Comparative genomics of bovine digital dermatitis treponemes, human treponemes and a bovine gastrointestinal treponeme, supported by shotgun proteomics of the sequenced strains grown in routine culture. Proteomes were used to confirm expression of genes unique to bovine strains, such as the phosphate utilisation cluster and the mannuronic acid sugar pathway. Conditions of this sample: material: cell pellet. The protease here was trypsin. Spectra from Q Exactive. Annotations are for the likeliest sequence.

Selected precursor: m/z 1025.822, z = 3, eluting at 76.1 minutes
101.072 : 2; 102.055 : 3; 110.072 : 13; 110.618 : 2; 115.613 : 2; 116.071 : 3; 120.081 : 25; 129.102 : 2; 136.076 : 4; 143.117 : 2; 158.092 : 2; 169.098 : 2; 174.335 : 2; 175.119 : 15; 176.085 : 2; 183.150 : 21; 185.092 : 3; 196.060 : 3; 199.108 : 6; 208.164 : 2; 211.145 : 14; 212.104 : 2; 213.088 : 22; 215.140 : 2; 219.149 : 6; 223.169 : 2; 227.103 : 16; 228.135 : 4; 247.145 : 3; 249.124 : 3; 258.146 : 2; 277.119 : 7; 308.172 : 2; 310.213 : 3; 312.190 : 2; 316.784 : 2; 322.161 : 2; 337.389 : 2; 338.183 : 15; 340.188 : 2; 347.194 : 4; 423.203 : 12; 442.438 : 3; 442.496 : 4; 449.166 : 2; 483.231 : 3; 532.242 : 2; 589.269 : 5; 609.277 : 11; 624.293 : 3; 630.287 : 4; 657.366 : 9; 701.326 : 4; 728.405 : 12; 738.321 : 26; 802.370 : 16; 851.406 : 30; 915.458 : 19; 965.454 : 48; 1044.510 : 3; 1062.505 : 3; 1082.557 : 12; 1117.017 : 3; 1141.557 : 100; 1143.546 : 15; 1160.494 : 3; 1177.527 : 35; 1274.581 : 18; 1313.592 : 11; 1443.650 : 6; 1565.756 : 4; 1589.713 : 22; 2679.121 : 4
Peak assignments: [(175.119, "y1"), (338.183, "y2"), (630.287, "y4"), (701.326, "y5"), (802.370, "y6"), (915.458, "y7"), (1044.510, "y8"), (1141.557, "y9"), (1313.592, "y11"), (1589.713, "y13"), (423.203, "b4"), (212.104, "b4(2+)"), (609.277, "b5"), (738.321, "b6"), (851.406, "b7"), (965.454, "b8"), (483.231, "b8(2+)"), (1062.505, "b9"), (1177.527, "b10"), (589.269, "b10(2+)"), (1274.581, "b11"), (158.092, "y1-NH3"), (1160.494, "b10-NH3"), (258.146, "a3"), (183.150, "internal PI-CO"), (185.092, "internal PD-CO"), (199.108, "internal PE-CO"), (211.145, "internal PI"), (213.088, "internal PD"), (215.140, "internal IT"), (219.149, "internal VF-CO"), (227.103, "internal PE"), (228.135, "internal IN"), (247.145, "internal VF"), (249.124, "internal FE-CO"), (277.119, "internal FE"), (308.172, "internal GIH"), (310.213, "internal PIV"), (340.188, "internal PEI"), (449.166, "internal FEGD"), (102.055, "Imm-E"), (110.072, "Imm-H"), (120.081, "Imm-F"), (136.076, "Imm-Y")]
Interpretation: DGIHWEINPDPIVFEGDPEITAYEYR (confident)
Modified residues: none
Matched intensity: 84%
Bond coverage: 18 of 25
Protein match: Beta-1,4-mannooligosaccharide phosphorylase (FUT82_11530, A0A0B7GW87)
Position in protein: 79-104